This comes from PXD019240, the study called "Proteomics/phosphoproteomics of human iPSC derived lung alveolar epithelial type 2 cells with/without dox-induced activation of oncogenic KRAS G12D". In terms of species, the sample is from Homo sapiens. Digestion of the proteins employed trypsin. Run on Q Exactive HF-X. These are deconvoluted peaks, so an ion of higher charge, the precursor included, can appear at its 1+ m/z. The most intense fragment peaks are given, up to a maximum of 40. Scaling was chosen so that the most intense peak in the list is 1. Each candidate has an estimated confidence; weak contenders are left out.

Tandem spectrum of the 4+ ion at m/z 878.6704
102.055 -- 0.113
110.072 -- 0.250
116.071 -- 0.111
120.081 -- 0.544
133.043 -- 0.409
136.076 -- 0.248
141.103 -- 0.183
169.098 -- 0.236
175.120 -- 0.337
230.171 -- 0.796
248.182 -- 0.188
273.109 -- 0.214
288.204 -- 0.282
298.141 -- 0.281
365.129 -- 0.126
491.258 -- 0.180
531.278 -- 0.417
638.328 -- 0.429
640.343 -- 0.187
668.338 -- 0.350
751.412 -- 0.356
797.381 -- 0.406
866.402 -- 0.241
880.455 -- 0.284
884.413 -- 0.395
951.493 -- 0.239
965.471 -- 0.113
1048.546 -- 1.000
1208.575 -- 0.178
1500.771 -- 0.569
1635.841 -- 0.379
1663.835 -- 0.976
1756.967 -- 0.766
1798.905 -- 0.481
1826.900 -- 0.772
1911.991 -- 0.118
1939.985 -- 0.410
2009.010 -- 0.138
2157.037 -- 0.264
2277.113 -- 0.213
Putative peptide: [+229.1629]-WDHESVC[+57.0215]K[+229.1629]YYLC[+57.0215]GFC[+57.0215]PAELFTNTR, confident, 99%
Mods: a TMT 6/10/11-plex tag on the N-terminus, carbamidomethylation on C7, a TMT 6/10/11-plex tag on K8, carbamidomethylation on C12 and carbamidomethylation on C15; Error: -1.1 ppm; Matched intensity: 87%; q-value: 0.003; Taxon: Homo sapiens
Fragment annotation:
102.055 → immonium E
110.072 → immonium H
120.081 → immonium F
133.043 → immonium C(cam)
136.076 → immonium Y
141.103 → internal PA-CO
169.098 → internal PA
175.120 → y1
230.171 → tag ion
298.141 → internal PAE
365.129 → internal C[+57.0215]GF
491.258 → y4
531.278 → b2
638.328 → y5
640.343 → a3
668.338 → b3
751.412 → y6
797.381 → b4
866.402 → b5-H2O
880.455 → y7
884.413 → b5
951.493 → y8
965.471 → b6-H2O
1048.546 → y9
1208.575 → y10
1500.771 → b8
1635.841 → a9
1663.835 → b9
1798.905 → a10
1826.900 → b10
1911.991 → a11
1939.985 → b11
2157.037 → b13